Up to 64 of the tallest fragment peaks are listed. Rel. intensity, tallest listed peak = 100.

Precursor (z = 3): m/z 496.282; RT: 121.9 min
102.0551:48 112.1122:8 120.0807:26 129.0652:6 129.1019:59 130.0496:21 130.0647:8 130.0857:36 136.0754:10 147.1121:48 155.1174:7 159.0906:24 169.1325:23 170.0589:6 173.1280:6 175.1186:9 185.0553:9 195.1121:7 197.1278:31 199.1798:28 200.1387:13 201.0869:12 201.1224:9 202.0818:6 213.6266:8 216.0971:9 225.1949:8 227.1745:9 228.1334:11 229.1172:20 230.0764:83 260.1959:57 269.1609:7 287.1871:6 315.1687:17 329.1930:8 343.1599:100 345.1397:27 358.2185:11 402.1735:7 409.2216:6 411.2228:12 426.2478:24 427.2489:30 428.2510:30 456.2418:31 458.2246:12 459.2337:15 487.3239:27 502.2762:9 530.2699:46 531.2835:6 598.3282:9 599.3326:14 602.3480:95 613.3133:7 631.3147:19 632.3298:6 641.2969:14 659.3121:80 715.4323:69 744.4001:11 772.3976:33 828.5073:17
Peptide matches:
1. KWSGAELIDNILK: confident, 99%
PTMs: none; Elemental formula: C68H111N17O20; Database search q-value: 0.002; Observed mass: 1485.824 Da; Cleavage: one end was not made by the enzyme
Fragment ions:
internal-IDN 343.1599
y5 602.3480
b6 659.3121
y6 715.4323
y1-H2O 129.1019
y2 260.1959
y1 147.1121
E immonium 102.0551
b5 530.2699
y1-NH3 130.0857
b7 772.3976
internal-LIDN 456.2418
y4 487.3239
internal-SGAE 345.1397
W immonium 159.0906
a6 631.3147
b4 459.2337
b6-H2O 641.2969
a7 744.4001
y6²⁺ 358.2185
internal-SGA 216.0971
a5 502.2762
internal-WSGA 402.1735
a2 287.1871

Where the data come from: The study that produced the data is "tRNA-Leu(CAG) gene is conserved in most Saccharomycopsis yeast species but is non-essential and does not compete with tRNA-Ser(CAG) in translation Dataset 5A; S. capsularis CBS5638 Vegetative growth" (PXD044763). Biological source: Saccharomycopsis capsularis. Conditions of this sample: strain: CBS5638; material: cells; time: 3 days (vegetative growth); medium: YPD agar. Protease: trypsin. Instrument: Q Exactive (fragmentation by HCD).